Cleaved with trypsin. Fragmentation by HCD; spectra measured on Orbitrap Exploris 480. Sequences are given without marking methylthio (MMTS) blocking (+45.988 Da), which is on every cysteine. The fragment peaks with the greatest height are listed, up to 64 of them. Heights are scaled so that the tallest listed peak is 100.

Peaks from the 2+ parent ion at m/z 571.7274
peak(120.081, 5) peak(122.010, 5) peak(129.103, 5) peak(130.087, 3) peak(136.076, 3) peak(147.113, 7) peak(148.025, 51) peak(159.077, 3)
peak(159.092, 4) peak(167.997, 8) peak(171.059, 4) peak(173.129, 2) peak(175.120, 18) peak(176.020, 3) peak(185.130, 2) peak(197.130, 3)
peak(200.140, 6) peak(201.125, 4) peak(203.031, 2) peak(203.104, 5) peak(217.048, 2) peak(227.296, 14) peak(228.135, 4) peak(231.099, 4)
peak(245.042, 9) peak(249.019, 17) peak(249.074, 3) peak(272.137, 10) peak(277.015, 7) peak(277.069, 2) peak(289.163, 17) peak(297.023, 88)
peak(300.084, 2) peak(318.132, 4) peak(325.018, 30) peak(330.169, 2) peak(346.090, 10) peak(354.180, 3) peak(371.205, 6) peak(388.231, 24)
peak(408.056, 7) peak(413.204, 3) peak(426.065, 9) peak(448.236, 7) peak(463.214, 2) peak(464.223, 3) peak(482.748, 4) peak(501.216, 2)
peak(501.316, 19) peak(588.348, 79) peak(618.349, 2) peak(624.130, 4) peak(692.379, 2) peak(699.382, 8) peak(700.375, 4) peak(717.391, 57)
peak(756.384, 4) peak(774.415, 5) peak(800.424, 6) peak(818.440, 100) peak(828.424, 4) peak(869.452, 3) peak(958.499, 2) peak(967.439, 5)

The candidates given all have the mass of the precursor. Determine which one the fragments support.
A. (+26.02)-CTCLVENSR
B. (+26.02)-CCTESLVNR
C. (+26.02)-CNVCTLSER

Answer: B ((+26.02)-CCTESLVNR). The number of matched b and y ions is 6 for A, 11 for B and 3 for C.

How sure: fairly confident, 90%
Ion assignments:
  818.44 y7+
  297.02 a2+
  588.35 y5+
  717.39 y6+
  148.03 a1+
  325.02 b2+
  388.23 y3+
  501.32 y4+
  175.12 y1+
  289.16 y2+
  272.14 y2-NH3+
  426.07 b3+
  699.38 y6-H2O+
  408.06 b3-H2O+
  800.42 y7-H2O+
  371.21 y3-NH3+
  967.44 y8+
  203.10 int TE-CO
  318.13 int TES
  624.13 b5-H2O+
  231.10 int TE
  201.13 int SL
  176.02 b1+
  173.13 int SL-CO
  330.17 int ESL